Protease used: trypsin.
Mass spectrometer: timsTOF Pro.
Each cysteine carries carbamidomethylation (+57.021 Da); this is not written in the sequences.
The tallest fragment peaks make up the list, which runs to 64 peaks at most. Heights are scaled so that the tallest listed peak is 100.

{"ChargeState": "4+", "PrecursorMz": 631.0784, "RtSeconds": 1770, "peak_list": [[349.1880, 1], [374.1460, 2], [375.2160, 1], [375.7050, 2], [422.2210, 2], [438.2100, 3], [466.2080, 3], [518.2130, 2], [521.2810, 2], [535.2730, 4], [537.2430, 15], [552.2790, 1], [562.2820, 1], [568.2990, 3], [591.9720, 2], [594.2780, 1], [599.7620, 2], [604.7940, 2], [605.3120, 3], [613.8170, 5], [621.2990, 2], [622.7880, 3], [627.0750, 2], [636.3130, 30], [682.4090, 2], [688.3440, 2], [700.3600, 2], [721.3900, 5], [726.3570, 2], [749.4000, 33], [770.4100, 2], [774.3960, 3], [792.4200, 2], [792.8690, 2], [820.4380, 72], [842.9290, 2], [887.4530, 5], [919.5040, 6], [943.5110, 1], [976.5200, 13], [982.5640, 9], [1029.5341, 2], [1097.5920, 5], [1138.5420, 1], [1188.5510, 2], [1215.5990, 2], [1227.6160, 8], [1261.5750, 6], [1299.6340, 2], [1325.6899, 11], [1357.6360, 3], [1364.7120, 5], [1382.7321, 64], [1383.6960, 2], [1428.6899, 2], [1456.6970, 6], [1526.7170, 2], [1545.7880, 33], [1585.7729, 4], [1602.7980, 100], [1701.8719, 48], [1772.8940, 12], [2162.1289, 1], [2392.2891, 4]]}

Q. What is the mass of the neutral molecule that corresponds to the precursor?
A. Applying (m/z − 1.00728) × 4 yields 2520.284 Da.

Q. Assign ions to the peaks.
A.
422.2210: int VNHA
438.2100: a4
466.2080: b4
537.2430: b5
605.3120: y10-NH3 2+
613.8170: y10 2+
636.3130: b6
682.4090: y5
749.4000: b7
820.4380: b8
842.9290: y15-NH3 2+
919.5040: b9
943.5110: y17 2+
976.5200: b10
982.5640: y8
1097.5920: y9
1138.5420: b21 2+
1325.6899: y11
1364.7120: y12-H2O
1382.7321: y12
1545.7880: y13
1585.7729: y14-NH3
1602.7980: y14
1701.8719: y15
1772.8940: y16

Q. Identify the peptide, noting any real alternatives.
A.
1) DVNHAVLAVGYGVEDGKDHWIVK | near certain, 99%

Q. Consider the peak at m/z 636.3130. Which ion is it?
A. Ion: b6. m/z: 636.3130. Corresponds to the first 6 residues (DVNHAV), charge 1+.

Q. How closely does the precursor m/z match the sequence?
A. The m/z calculates to 631.0763, so the error is +3.3 ppm.